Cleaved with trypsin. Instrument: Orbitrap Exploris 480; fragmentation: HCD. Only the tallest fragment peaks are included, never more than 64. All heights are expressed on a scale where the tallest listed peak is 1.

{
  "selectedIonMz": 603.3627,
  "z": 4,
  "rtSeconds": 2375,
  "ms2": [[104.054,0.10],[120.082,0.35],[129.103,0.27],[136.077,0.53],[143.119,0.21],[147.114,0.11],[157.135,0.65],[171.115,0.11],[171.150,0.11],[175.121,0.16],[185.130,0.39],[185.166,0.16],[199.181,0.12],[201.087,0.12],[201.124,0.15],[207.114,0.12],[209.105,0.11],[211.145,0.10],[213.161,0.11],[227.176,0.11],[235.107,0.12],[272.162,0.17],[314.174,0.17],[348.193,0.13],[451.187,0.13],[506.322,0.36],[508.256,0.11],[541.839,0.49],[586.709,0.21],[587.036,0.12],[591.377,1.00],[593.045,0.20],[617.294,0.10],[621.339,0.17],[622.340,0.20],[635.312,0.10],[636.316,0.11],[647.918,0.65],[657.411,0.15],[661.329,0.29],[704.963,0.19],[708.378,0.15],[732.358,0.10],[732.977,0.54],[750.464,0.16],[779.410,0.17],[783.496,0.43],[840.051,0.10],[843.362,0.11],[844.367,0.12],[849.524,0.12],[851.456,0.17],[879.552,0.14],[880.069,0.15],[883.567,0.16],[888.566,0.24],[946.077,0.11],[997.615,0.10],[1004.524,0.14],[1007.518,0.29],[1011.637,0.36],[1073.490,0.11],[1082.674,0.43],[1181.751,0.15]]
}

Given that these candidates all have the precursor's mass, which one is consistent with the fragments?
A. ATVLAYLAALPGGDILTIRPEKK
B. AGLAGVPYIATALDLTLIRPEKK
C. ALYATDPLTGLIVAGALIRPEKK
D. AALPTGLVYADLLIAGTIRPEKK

It is C, ALYATDPLTGLIVAGALIRPEKK. b and y ions with a match: 3 for A, 3 for B, 18 for C and 2 for D.

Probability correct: 0.99
Fragment matches: 147.114 is y1 | 657.411 is y5 | 883.567 is y7 | 1011.637 is y9 | 506.322 is y9++ | 1082.674 is y10 | 541.839 is y10++ | 1181.751 is y11 | 591.377 is y11++ | 647.918 is y12++ | 732.977 is y14++ | 783.496 is y15++ | 888.566 is y17++ | 946.077 is y18++ | 185.130 is b2 | 348.193 is b3 | 635.312 is b6 | 732.358 is b7 | 129.103 is y1-H2O | 879.552 is y17-H2O++ | 617.294 is b6-H2O | 157.135 is a2 | 143.119 is int GL-CO | 171.115 is int GL | 185.166 is int IV-CO | 199.181 is int LI-CO | 207.114 is int YA-CO | 211.145 is int PL | 213.161 is int IV | 227.176 is int LI | 235.107 is int YA | 272.162 is int LTG | 451.187 is int YATD | 136.077 is imm. Y